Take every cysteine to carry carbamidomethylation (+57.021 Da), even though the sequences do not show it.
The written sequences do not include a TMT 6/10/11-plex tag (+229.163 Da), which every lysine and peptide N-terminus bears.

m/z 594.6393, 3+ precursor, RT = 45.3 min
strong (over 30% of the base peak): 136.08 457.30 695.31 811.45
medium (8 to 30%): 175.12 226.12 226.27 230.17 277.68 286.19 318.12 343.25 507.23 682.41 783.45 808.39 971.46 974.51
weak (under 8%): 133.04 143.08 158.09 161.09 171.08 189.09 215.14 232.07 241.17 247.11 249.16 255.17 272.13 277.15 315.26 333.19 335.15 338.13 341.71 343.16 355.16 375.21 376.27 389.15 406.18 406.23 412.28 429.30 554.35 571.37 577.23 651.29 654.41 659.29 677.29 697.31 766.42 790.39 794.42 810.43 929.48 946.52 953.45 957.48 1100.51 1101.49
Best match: LNPQEYLTSTACR
Estimated probability: 99%
Precursor error: -1.1 ppm; Matched intensity: 79%; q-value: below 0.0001; Measured neutral mass: 1780.896 Da; Stretches of unproven order: T8-S9, T10-A11
Labelled peaks:
133.04  C(cam) immonium
136.08  Y immonium
158.09  y1-NH3
161.09  internal-TS-CO
171.08  internal-TS-H2O
175.12  y1
189.09  internal-TS
215.14  internal-LT
226.12  internal-PQ
230.17  intact tag
232.07  internal-AC
249.16  internal-YL-CO
277.15  internal-YL
315.26  a1
318.12  y2-NH3
335.15  y2
343.25  b1
355.16  internal-PQE
389.15  y3-NH3
429.30  a2
457.30  b2
507.23  y4
554.35  b3
577.23  y5-NH3
654.41  a4
677.29  y6-H2O
682.41  b4
695.31  y6
783.45  a5
790.39  y7-H2O
794.42  b5-NH3
808.39  y7
811.45  b5
946.52  a6
953.45  y8-H2O
957.48  b6-NH3
971.46  y8
974.51  b6
1100.51  y9

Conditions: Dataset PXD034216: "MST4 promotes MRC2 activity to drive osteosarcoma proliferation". Species sampled: Homo sapiens. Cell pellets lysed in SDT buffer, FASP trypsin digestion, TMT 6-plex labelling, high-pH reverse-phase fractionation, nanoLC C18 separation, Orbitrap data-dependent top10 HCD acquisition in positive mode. Sample conditions: strain: SaOS-2; material: osteosarcoma cells; tmt mix: MST4 overexpression and empty vector control, three replicates each. The protein sample was treated with trypsin for digestion. These are HCD spectra acquired on Orbitrap Fusion.